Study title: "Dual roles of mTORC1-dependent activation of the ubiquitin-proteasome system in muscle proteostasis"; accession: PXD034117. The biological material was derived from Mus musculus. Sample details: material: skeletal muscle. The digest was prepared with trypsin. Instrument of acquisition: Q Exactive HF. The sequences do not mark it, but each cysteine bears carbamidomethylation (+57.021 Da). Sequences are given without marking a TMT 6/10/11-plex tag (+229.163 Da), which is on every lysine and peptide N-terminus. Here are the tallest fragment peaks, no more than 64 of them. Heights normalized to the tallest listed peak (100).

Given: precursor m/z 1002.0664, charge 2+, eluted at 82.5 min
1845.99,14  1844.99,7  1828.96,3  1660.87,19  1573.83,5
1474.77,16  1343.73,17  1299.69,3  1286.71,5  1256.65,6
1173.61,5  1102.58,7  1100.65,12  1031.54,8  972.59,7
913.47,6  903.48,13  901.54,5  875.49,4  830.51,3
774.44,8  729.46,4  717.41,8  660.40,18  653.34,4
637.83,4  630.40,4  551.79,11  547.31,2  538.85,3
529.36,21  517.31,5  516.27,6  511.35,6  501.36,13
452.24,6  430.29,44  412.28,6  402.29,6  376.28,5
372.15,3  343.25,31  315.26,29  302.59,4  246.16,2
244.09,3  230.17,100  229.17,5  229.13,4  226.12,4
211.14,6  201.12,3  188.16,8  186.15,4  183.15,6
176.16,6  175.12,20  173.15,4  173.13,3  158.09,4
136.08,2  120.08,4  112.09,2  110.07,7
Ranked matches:
1. ISVMGGEQAATVLATVAR (0.99)
Modifications: only the fixed ones; Formula: C83[13C]4H152N23[15N]O27S; Error: +4.9 ppm; Bonds covered: 15 of 17; Taxon: Mus musculus; Precursor neutral mass: 2002.118 Da
Ions assigned:
tag ion 230.17
b2 430.29
b1 343.25
a1 315.26
b3 529.36
y1 175.12
y17 1660.87
b4 660.40
y14 1343.73
y15 1474.77
b7 903.48
a3 501.36
y11 1100.65
b8 1031.54
b5 717.41
b6 774.44
b9 1102.58
y10 972.59
a2 402.29
b3-H2O 511.35
b11-H2O 1256.65
b2-H2O 412.28
y16 1573.83
y13 1286.71
b10 1173.61
y5 517.31
y9 901.54
y2-NH3 229.13
y7 729.46
y6 630.40
a7 875.49
y1-NH3 158.09
GGE internal 244.09
TV internal 201.12
GGEQ internal 372.15
y8 830.51
TV-CO internal 173.13
Imm-R-NH3 112.09
y2 246.16